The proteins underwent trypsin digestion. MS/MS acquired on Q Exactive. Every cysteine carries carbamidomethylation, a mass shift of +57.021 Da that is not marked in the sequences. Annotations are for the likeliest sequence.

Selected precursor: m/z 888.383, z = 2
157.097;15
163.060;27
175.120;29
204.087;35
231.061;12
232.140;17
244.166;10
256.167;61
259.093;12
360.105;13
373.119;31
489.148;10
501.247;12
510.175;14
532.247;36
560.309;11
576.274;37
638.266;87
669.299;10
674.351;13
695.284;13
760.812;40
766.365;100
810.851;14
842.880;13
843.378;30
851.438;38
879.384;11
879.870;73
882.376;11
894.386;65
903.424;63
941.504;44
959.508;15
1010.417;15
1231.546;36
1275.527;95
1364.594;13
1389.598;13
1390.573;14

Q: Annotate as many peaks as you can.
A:
  175.12 y1
  232.14 y2
  532.25 y6
  669.30 y7
  766.37 y8
  903.42 y9
  1275.53 y12
  638.27 y12 2+
  1389.60 y13
  695.28 y13 2+
  760.81 y14 2+
  157.10 b2
  256.17 b3
  501.25 b5
  1010.42 b9
  879.38 precursor-H2O 2+
  879.87 precursor-NH3 2+
  373.12 internal PCD
  510.18 internal PCDH

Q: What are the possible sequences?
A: GVVMNPCDHPHGGGEGR
Chance of being right: 90%

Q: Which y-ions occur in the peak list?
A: y1, y2, y6, y7, y8, y9, y12, y13 and y14.